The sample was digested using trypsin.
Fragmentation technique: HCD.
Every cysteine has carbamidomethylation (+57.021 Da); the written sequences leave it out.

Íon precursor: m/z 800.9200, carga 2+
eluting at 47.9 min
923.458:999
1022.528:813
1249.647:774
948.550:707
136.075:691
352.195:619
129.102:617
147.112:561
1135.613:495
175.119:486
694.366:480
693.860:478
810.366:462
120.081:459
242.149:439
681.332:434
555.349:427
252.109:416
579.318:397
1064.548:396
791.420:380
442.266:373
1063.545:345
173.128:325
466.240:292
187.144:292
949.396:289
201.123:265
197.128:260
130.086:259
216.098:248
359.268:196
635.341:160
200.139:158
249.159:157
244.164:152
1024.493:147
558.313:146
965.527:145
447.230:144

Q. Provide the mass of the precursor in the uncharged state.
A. By the relation M = (m/z − 1.00728) × 2, M is 1599.825 Da.

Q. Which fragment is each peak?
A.
ion	m/z
y1 +R	175.119
y4 +SQG	447.230
y6 +YA	681.332
y7 +Q[Deamidated]	810.366
y8 +I	923.458
y9 +V	1022.528
y10 +L	1135.613
y11 +N	1249.647
y12++ +H	693.860
b3 +TLH	352.195
b4 +N	466.240
b5 +L	579.318
b2-H2O	197.128
a2	187.144
internal SQ	216.098
internal HN	252.109
immonium Y	136.075
y12++ iso1	694.366

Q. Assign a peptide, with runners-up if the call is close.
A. TLHNLVIQ[Deamidated]YASQGR
How sure: 99%

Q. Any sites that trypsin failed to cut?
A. There are none.